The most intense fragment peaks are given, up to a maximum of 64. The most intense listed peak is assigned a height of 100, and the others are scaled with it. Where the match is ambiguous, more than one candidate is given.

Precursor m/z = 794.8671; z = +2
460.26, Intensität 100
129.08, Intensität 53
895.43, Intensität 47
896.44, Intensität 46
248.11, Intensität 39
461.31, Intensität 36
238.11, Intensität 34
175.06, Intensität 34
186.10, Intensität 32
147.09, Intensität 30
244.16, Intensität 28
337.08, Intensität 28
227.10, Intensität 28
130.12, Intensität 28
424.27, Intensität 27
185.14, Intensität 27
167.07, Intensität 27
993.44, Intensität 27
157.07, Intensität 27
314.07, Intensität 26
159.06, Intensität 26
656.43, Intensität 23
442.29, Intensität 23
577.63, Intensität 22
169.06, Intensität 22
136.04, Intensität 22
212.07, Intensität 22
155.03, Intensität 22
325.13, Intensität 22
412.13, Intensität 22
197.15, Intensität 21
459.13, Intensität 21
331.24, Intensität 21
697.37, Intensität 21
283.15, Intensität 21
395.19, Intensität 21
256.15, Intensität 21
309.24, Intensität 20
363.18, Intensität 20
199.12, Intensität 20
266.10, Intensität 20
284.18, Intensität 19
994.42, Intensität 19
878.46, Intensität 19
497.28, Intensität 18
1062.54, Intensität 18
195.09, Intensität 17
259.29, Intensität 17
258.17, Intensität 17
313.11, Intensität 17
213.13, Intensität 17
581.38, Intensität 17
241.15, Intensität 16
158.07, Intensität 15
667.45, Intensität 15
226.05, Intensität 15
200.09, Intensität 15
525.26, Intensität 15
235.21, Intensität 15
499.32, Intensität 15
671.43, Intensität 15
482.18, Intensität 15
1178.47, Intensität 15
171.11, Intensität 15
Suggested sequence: VPSAPGQES(ph)PVPDTK (probable) / VPS(ph)APGQESPVPDTK (unlikely)
The site of the modification is ambiguous.
Modifications: phosphorylation on S9
Calculated monoisotopic mass: 1587.7182 Da
Matched intensity: 31%
Protein's organism: Mus musculus
Measured neutral mass: 1587.720 Da
Order not fixed by the main ion series: V1-P2, S3-E8, P10-V11
Ion assignments (top candidate):
* 147.09 = y1
* 248.11 = y2
* 363.18 = y3
* 460.26 = y4
* 656.43 = y6
* 412.13 = y7²⁺
* 197.15 = b2
* 129.08 = y1-H2O
* 442.29 = y4-H2O
* 266.10 = b3-H2O
* 337.08 = b4-H2O
* 169.06 = a2
* 256.15 = a3
* 424.27 = a5
* 461.31 = y4+i

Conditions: This one is from Mus musculus. Run on Orbitrap Fusion Lumos. Expect fragment mass errors of up to 0.5 m/z.